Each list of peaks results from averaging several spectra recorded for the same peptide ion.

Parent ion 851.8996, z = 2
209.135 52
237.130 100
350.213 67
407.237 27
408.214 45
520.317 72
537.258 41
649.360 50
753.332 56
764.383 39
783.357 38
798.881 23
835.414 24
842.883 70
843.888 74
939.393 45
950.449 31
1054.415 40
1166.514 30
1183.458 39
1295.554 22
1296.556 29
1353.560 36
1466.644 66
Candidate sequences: {"HVLGLEDADSEEFNK": 0.99}
Calculated mass: 1701.7846 Da | Bonds covered: 11 of 14 | Order not fixed by the main ion series: S10-E11, F13-K15
Ion assignments:
209.135 52 a2
237.130 100 b2
350.213 67 b3
407.237 27 b4
408.214 45 y3
520.317 72 b5
537.258 41 y4
649.360 50 b6
753.332 56 y6
764.383 39 b7
783.357 38 y14(2+)
798.881 23 ?
835.414 24 b8
842.883 70 prec-18(2+)
843.888 74 ?
939.393 45 y8
950.449 31 b9
1054.415 40 y9
1166.514 30 b11
1183.458 39 y10
1295.554 22 b12
1296.556 29 y11
1353.560 36 y12
1466.644 66 y13

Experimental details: The biological material was derived from Zea mays. Fragmentation mode: CID.